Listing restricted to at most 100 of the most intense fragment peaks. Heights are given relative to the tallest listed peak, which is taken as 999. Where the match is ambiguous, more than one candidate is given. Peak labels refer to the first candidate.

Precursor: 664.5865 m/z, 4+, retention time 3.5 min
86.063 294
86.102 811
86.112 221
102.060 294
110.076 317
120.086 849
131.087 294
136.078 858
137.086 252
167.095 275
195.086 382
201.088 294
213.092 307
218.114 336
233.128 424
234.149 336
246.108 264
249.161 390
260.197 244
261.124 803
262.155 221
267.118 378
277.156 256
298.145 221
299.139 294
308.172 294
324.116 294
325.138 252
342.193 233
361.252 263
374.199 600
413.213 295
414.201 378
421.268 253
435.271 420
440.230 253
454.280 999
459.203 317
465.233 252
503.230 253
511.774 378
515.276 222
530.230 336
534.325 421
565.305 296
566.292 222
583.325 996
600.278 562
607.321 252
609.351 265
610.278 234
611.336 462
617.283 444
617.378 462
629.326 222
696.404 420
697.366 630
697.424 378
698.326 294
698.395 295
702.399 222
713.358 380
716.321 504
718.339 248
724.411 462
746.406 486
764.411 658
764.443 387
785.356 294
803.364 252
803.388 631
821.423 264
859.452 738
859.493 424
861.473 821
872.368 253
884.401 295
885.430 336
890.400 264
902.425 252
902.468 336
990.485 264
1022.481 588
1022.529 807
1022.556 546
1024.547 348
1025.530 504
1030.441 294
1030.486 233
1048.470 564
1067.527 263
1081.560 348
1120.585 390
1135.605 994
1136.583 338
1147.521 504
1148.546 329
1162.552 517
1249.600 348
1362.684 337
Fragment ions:
136.078: immonium Y
218.114: a2
246.108: b2
260.197: y2
308.172: internal HGL
414.201: b4-H2O
454.280: y4
511.774: y8²⁺
565.305: y5-H2O
566.292: y5-NH3
583.325: y5
696.404: y6
697.366: y11-H2O²⁺
746.406: y12-NH3²⁺
859.452: y7
890.400: b8
1022.529: y8
1030.441: b10-H2O
1048.470: b10
1135.605: y9
1147.521: b11
Sequence: (+57.02)-TSSVAYSHASVPYLLYYLEHGLK, tentative

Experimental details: The sample: organism: Helicobacter pylori. Cleavage enzyme: trypsin.